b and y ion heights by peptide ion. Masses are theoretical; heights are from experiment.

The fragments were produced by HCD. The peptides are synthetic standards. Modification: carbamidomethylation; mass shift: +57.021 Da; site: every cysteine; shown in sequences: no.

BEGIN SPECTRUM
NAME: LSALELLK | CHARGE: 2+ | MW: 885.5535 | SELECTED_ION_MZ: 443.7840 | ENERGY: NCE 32
147.113 = 14 [y1]
201.123 = 27 [b2]
260.197 = 18 [y2]
272.160 = 8 [b3]
373.281 = 21 [y3]
502.324 = 17 [y4]
514.287 = 20 [b5]
615.408 = 23 [y5]
627.371 = 6 [b6]
686.445 = 67 [y6]
773.477 = 100 [y7]
END SPECTRUM

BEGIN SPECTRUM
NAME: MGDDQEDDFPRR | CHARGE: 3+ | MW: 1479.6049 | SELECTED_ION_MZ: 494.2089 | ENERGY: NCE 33
175.119 = 14 [y1]
189.069 = 6 [b2]
214.640 = 2 [y3++]
288.174 = 41 [y4++]
304.096 = 2 [b3]
331.220 = 1 [y2]
345.688 = 16 [y5++]
403.201 = 6 [y6++]
419.123 = 2 [b4]
428.273 = 4 [y3]
467.723 = 7 [y7++]
531.752 = 28 [y8++]
575.341 = 26 [y4]
589.265 = 33 [y9++]
646.779 = 20 [y10++]
675.289 = 100 [y11++]
690.368 = 5 [y5]
805.395 = 2 [y6]
934.438 = 1 [y7]
END SPECTRUM

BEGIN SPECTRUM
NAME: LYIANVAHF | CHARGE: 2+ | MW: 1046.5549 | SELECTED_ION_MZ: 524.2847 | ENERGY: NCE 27
166.086 = 1 [y1]
277.155 = 62 [b2]
303.145 = 20 [y2]
374.182 = 10 [y3]
386.211 = 6 [y7++]
390.239 = 7 [b3]
441.745 = 1 [b8++]
461.276 = 2 [b4]
467.743 = 3 [y8++]
473.251 = 4 [y4]
575.319 = 1 [b5]
587.294 = 18 [y5]
658.331 = 60 [y6]
674.387 = 1 [b6]
771.415 = 100 [y7]
882.483 = 1 [b8]
934.478 = 17 [y8]
END SPECTRUM

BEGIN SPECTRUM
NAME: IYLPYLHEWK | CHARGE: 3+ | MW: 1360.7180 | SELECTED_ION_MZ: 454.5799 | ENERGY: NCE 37
147.113 = 45 [y1]
277.155 = 63 [b2]
300.150 = 7 [y4++]
333.192 = 91 [y2]
356.692 = 5 [y5++]
438.224 = 13 [y6++]
462.235 = 38 [y3]
486.751 = 83 [y7++]
599.294 = 100 [y4]
712.378 = 82 [y5]
875.441 = 79 [y6]
972.494 = 59 [y7]
END SPECTRUM

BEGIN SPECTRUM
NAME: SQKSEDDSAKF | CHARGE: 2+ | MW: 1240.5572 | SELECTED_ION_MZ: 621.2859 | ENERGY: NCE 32
166.086 = 12 [y1]
216.098 = 68 [b2]
294.181 = 65 [y2]
344.193 = 6 [b3]
365.218 = 8 [y3]
431.225 = 12 [b4]
452.250 = 16 [y4]
513.741 = 41 [y9++]
560.267 = 9 [b5]
567.277 = 17 [y5]
577.770 = 6 [y10++]
675.294 = 14 [b6]
682.304 = 15 [y6]
790.321 = 18 [b7]
811.347 = 15 [y7]
877.353 = 19 [b8]
898.379 = 100 [y8]
948.391 = 42 [b9]
1026.474 = 88 [y9]
END SPECTRUM

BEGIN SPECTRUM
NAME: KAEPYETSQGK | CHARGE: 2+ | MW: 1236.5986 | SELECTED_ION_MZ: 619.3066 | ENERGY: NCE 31
147.113 = 8 [y1]
200.139 = 14 [b2]
204.134 = 24 [y2]
329.182 = 33 [b3]
419.225 = 15 [y4]
520.273 = 20 [y5]
649.315 = 16 [y6]
812.378 = 7 [y7]
909.431 = 100 [y8]
1034.479 = 6 [b9]
1038.474 = 24 [y9]
1109.511 = 26 [y10]
END SPECTRUM

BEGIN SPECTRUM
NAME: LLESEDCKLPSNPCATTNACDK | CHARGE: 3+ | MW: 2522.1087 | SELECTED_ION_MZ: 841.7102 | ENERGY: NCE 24
147.113 = 2 [y1]
227.175 = 41 [b2]
262.140 = 2 [y2]
356.218 = 12 [b3]
422.170 = 4 [y3]
443.250 = 3 [b4]
488.226 = 1 [b8++]
493.208 = 4 [y4]
520.710 = 1 [y9++]
544.768 = 1 [b9++]
569.237 = 100 [y10++]
572.293 = 3 [b5]
593.295 = 1 [b10++]
607.250 = 5 [y5]
626.258 = 6 [y11++]
636.811 = 2 [b11++]
687.320 = 4 [b6]
693.832 = 6 [b12++]
708.298 = 9 [y6]
718.301 = 26 [y13++]
742.359 = 1 [b13++]
774.843 = 4 [y14++]
809.346 = 19 [y7]
822.374 = 1 [b14++]
838.890 = 5 [y15++]
847.350 = 2 [b7]
857.892 = 1 [b15++]
880.383 = 19 [y8]
918.906 = 10 [y16++]
975.445 = 6 [b8]
976.419 = 14 [y17++]
1040.414 = 9 [y9]
1040.940 = 6 [y18++]
1084.456 = 24 [y19++]
1088.529 = 20 [b9]
1137.466 = 37 [y10]
1148.978 = 26 [y20++]
1205.520 = 2 [y21++]
1251.509 = 2 [y11]
1272.614 = 3 [b11]
1338.541 = 2 [y12]
1386.657 = 14 [b12]
1435.594 = 9 [y13]
1548.678 = 1 [y14]
END SPECTRUM